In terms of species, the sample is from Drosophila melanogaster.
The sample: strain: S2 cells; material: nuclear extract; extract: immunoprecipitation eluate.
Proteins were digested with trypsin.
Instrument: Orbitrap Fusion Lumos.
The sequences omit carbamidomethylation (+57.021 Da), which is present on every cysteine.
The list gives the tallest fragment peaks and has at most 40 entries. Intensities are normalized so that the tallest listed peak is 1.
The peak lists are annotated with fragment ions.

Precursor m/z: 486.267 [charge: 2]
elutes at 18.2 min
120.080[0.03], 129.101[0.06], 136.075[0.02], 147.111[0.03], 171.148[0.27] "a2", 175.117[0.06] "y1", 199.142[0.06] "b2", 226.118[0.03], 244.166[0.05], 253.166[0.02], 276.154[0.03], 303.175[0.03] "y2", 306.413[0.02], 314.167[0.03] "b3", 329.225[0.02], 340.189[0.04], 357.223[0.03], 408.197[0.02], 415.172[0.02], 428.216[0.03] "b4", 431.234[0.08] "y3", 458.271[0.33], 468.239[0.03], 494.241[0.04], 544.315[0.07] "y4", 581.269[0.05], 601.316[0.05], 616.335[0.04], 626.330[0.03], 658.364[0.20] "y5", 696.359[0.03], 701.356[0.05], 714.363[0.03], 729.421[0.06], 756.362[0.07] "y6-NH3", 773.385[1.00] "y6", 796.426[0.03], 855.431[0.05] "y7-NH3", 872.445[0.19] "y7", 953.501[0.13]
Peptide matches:
1. VVDNLQQR - 0.99
Modifications: none
Formula: C40H70N14O14
Monoisotopic mass: 970.5196 Da
Share of listed intensity explained: 62%
Bond coverage: 7 of 7
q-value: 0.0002
Precursor neutral mass: 970.519 Da